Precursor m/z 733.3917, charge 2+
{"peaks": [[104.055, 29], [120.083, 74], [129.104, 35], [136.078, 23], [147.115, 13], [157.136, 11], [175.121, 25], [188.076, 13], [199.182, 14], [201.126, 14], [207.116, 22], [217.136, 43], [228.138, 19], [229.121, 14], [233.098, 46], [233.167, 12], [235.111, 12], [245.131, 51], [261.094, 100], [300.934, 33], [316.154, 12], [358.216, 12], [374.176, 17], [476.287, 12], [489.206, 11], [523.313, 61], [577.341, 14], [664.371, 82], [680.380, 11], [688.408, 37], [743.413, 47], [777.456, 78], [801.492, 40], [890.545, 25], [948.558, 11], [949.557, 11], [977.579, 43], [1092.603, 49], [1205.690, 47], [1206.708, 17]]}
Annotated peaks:
ion	m/z
b2	261.094
y6	664.371
y7	777.456
y10	1092.603
y11	1205.690
a2	233.098
y9	977.579
Imm-M	104.055
y8	890.545
y1	175.121
b3	374.176
internal SL	201.126
y5	577.341
internal LD	229.121
internal LDS	316.154
y4	476.287
b4	489.206
Sequences that fit:
  MELDSLLSTSTLR (confidence 0.99)
PTMs: none | Chemical formula: C61H108N16O23S | Error: +13.3 ppm | Bonds covered: 9 of 12 | From protein: Helix-turn-helix domain-containing protein (RAK27_13115, A0AAW9KBP4) | Residues: 1-13 | Species: Carnobacterium maltaromaticum

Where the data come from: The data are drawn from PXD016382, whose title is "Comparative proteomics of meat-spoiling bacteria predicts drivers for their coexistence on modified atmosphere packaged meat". Peptides were produced with trypsin as the protease. MS/MS on Q Exactive HF-X, fragmentation by HCD.